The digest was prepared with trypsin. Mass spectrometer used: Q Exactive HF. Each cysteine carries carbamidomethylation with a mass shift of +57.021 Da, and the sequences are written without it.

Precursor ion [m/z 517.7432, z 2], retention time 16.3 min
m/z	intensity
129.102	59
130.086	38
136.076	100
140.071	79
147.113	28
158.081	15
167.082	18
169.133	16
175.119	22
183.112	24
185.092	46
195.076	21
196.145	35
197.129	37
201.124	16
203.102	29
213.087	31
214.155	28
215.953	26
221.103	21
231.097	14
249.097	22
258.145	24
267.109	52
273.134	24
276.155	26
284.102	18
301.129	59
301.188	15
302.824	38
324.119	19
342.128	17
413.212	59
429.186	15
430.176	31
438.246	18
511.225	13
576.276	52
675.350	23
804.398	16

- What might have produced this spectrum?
    ETEVYHEK (prob. 99%)

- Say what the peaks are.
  {"imm(Y)": 136.08, "y1-H2O": 129.10, "y3": 413.21, "y4": 576.28, "y1-NH3": 130.09, "b2-H2O": 213.09, "a2": 203.10, "y1": 147.11, "y2": 276.16, "y2-H2O": 258.15, "y5": 675.35, "b3-H2O": 342.13, "b2": 231.10}

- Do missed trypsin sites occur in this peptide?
  Missed cleavages: none.